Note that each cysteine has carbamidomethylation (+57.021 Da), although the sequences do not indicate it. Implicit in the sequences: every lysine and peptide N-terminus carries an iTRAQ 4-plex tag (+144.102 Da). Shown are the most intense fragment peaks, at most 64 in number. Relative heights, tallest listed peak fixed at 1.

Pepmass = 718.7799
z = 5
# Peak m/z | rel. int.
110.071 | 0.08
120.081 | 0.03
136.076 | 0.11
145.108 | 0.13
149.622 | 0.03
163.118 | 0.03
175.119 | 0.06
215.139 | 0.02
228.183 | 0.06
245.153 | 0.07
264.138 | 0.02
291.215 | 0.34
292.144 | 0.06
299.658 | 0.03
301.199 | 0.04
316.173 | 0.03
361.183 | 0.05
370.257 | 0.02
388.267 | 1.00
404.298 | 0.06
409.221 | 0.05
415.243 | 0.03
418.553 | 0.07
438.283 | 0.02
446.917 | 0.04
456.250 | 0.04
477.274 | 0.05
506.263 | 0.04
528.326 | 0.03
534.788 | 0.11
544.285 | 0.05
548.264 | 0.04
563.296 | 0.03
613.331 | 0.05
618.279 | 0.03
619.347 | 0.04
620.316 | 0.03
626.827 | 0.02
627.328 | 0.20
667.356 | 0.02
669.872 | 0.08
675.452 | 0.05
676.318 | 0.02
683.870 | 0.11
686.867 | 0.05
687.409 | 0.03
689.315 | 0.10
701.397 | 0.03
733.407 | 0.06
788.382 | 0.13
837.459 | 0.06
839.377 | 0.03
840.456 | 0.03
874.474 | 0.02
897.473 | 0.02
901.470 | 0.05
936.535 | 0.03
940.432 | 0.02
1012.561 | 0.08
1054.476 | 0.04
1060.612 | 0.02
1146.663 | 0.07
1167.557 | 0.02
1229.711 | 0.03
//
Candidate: GNVEHKN(deam)GQLVVDNLEINTYQCKDPK [0.98]
PTMs: deamidation on N7
Formula: C144[13C]12H253N41[15N]4O49S
Monoisotopic mass: 3588.8694 Da
Mass error: -1.7 ppm
Cleavages seen: 13 of 25
Species: Mus musculus
Neutral mass: 3588.863 Da
Order not fixed by the main ion series: G1-N2, H5-K6, V12-D13, L15-D24
Matched peaks:
- y1, 291.215
- y2, 388.267
- b2, 316.173
- b3, 415.243
- b4, 544.285
- b6(2+), 477.274
- b7(2+), 534.788
- b8(2+), 563.296
- b9(2+), 627.328
- b9(3+), 418.553
- b10(2+), 683.870
- b10(3+), 456.250
- b11(2+), 733.407
- b13(2+), 840.456
- b14(2+), 897.473
- y2-H2O, 370.257
- int. CKD, 548.264
- int. QCKD, 676.318
- H immonium, 110.071
- Y immonium, 136.076
- cleaved tag, 145.108

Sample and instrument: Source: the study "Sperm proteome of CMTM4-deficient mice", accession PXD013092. Species: Mus musculus. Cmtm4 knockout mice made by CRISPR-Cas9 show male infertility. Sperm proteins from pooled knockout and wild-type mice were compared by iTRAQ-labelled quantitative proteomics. Recorded for this sample: material: sperm; itraq mix: Cmtm4 knockout and wild type. The proteins underwent trypsin digestion. For these measurements the instrument was Q Exactive.